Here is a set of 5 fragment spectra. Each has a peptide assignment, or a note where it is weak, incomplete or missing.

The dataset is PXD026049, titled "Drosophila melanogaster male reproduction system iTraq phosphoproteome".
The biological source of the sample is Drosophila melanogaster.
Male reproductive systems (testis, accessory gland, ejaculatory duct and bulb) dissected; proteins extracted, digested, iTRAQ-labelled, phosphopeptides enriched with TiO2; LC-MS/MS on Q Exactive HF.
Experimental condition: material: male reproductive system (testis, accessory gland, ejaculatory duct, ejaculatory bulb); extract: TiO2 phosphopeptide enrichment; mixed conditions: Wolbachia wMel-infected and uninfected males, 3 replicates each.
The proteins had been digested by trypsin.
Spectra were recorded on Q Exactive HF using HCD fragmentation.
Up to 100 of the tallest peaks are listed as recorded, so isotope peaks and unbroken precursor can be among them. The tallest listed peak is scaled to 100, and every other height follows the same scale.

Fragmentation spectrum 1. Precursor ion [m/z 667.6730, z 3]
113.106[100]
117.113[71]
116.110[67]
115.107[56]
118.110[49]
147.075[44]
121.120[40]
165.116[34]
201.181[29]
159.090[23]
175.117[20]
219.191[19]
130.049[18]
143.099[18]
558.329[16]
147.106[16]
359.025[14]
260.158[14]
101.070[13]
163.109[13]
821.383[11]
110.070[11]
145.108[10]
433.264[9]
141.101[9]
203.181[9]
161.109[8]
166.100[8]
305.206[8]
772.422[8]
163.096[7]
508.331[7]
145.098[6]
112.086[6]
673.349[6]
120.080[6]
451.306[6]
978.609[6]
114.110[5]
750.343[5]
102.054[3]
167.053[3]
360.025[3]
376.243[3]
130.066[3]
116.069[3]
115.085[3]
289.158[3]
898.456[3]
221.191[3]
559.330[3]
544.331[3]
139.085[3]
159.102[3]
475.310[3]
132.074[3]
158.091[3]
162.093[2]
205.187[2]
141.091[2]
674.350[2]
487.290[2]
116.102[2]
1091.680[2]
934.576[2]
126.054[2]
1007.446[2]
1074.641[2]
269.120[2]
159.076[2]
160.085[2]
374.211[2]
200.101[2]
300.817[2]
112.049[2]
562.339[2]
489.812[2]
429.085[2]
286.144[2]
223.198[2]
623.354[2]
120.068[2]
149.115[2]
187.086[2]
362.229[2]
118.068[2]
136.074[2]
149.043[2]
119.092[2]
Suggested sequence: [+304.2054]-QLGTRSS[+79.9663]DVDALAQR (35%); alternatively [+304.2054]-QLGT[+79.9663]RSSDVDALAQR (30%); alternatively [+304.2054]-QLGTRS[+79.9663]SDVDALAQR (25%)
Too few site-determining ions to place the modification firmly.
Matched peaks (first sequence):
- reporter, 113.106
- reporter, 117.113
- reporter, 116.110
- reporter, 115.107
- reporter, 118.110
- reporter, 121.120
- y1, 175.117
- y5, 558.329
- imm(Q), 101.070
- b1, 433.264
- whole tag, 305.206
- y7, 772.422
- imm(R-17), 112.086
- y6, 673.349
- reporter, 114.110
- y5 M+1, 559.330
- y1-17, 158.091
- y6 M+1, 674.350
- y4, 487.290
- reporter, 116.102
- y3, 374.211
- y2-17, 286.144

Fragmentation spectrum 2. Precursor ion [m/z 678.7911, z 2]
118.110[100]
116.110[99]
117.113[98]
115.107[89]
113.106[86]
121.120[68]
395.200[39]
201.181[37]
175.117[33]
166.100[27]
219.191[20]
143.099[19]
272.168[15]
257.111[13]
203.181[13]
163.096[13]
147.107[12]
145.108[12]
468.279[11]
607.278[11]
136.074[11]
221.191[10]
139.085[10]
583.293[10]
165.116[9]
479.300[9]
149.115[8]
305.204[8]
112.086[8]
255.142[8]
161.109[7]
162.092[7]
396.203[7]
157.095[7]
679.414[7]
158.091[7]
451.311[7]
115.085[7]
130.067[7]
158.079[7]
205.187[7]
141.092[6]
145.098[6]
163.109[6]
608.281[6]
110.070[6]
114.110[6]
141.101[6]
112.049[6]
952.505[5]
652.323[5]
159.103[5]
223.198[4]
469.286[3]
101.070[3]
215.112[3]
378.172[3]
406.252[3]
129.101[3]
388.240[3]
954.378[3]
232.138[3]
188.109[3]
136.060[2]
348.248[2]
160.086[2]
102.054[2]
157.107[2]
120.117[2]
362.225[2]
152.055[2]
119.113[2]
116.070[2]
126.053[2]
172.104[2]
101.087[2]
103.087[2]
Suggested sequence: [+304.2054]-YDS[+79.9663]PDYGR (99%)
Mass error: -1.9 ppm; Share of listed intensity explained: 63%
Matched peaks:
- reporter, 118.110
- reporter, 116.110
- reporter, 117.113
- reporter, 115.107
- reporter, 113.106
- reporter, 121.120
- y3, 395.200
- y1, 175.117
- y5, 607.278
- imm(Y), 136.074
- b2, 583.293
- imm(R-17), 112.086
- y3 M+1, 396.203
- y1-17, 158.091
- y5 M+1, 608.281
- reporter, 114.110
- b3-98, 652.323
- y2-17, 215.112
- y3-17, 378.172
- y2, 232.138
- y1-18, 157.107
- reporter, 120.117
- reporter, 119.113

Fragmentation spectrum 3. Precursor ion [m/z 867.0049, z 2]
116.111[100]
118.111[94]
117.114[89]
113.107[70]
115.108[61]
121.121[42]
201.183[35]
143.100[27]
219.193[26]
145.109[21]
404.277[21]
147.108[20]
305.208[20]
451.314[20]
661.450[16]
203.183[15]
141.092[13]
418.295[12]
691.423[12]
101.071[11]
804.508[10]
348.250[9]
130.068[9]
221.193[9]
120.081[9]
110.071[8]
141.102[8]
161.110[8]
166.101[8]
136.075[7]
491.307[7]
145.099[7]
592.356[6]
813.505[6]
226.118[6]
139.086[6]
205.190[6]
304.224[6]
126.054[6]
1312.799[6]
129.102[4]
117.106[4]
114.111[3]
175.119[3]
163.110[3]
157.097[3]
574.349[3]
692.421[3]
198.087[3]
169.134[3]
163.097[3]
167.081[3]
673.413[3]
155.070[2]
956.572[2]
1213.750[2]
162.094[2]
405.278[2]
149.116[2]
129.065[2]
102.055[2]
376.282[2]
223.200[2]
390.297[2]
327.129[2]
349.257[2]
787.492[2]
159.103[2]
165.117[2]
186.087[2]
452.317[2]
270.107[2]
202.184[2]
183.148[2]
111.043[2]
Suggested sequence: [+304.2054]-VSTVITS[+79.9663]PLK[+304.2054] (85%); alternatively [+304.2054]-VSTVIT[+79.9663]SPLK[+304.2054] (10%)
Too few site-determining ions to place the modification firmly.
Mass error: -2.6 ppm; Share of listed intensity explained: 61%
Matched peaks (first sequence):
- reporter, 116.111
- reporter, 118.111
- reporter, 117.114
- reporter, 113.107
- reporter, 115.108
- reporter, 121.121
- b1, 404.277
- whole tag, 305.208
- y1, 451.314
- y3, 661.450
- b4, 691.423
- b5, 804.508
- b2, 491.307
- b3, 592.356
- reporter, 117.106
- reporter, 114.111
- b3-18, 574.349
- b4 M+1, 692.421
- b4-18, 673.413
- b1 M+1, 405.278
- a1, 376.282
- y1 M+1, 452.317

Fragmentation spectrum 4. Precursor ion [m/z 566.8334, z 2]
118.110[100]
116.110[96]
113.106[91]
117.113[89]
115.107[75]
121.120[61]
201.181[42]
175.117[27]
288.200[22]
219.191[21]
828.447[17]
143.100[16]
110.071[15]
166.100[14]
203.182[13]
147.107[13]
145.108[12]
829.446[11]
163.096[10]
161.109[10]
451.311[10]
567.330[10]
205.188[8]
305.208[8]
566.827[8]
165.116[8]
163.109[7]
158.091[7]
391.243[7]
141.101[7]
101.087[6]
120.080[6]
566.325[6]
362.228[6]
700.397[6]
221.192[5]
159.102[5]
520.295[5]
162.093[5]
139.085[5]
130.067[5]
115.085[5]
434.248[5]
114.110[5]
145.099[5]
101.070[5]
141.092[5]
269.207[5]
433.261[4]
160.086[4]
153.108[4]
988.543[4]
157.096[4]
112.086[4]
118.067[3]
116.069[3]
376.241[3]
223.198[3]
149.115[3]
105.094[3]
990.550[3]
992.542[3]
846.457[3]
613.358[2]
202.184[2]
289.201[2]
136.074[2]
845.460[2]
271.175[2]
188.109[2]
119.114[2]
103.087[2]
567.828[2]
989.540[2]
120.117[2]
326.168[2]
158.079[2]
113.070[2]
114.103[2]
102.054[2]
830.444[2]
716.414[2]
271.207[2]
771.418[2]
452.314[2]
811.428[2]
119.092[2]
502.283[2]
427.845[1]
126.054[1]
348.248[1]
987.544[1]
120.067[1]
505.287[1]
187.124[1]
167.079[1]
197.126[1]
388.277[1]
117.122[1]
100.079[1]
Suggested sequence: [+304.2054]-GASPVEIR (99%)
Mass error: -2.8 ppm; Share of listed intensity explained: 62%
Matched peaks:
- reporter, 118.110
- reporter, 116.110
- reporter, 113.106
- reporter, 117.113
- reporter, 115.107
- reporter, 121.120
- y1, 175.117
- y2, 288.200
- p^2+ M+1, 567.330
- whole tag, 305.208
- p^2+, 566.827
- y1-17, 158.091
- b1, 362.228
- y6, 700.397
- b3, 520.295
- reporter, 114.110
- b2, 433.261
- imm(R-17), 112.086
- y5, 613.358
- y2 M+1, 289.201
- b6, 845.460
- y2-17, 271.175
- reporter, 119.114
- p^2+ M+2, 567.828
- reporter, 120.117
- reporter, 114.103
- imm(E), 102.054
- b5, 716.414
- y7, 771.418
- b3-18, 502.283
- reporter, 117.122

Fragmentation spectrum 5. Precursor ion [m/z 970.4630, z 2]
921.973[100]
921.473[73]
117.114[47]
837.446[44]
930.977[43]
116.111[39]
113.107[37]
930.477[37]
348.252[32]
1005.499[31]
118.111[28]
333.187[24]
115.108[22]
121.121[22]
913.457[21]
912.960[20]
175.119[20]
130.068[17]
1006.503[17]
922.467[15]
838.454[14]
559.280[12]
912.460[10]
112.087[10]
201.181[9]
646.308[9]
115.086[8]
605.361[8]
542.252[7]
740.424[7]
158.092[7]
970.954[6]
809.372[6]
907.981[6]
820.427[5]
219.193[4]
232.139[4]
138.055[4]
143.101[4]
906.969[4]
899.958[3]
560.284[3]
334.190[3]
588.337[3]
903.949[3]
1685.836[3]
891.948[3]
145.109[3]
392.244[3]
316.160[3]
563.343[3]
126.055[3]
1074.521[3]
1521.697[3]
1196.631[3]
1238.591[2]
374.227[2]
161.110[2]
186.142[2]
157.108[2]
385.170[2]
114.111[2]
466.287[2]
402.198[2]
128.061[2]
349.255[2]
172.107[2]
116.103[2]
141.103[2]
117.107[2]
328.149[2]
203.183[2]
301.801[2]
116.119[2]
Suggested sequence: [+304.2054]-SGRYS[+79.9663]PVYSPETGR (99%)
Mass error: -1.5 ppm; Share of listed intensity explained: 69%
Matched peaks:
- p-98^2+ M+1, 921.973
- p-98^2+, 921.473
- reporter, 117.114
- b5-98, 837.446
- reporter, 116.111
- reporter, 113.107
- y9, 1005.499
- reporter, 118.111
- y3, 333.187
- reporter, 115.108
- reporter, 121.121
- y1, 175.119
- y9 M+1, 1006.503
- p-98^2+ M+2, 922.467
- b5-98 M+1, 838.454
- y5, 559.280
- imm(R-17), 112.087
- y6, 646.308
- b3, 605.361
- y5-17, 542.252
- y1-17, 158.092
- y7, 809.372
- y2, 232.139
- y5 M+1, 560.284
- y3 M+1, 334.190
- b3-17, 588.337
- b1, 392.244
- y3-17, 316.160
- y10-98, 1074.521
- b8-98, 1196.631
- y1-18, 157.108
- internal PETG, 385.170
- reporter, 114.111
- reporter, 116.103
- reporter, 117.107
- internal PET, 328.149
- reporter, 116.119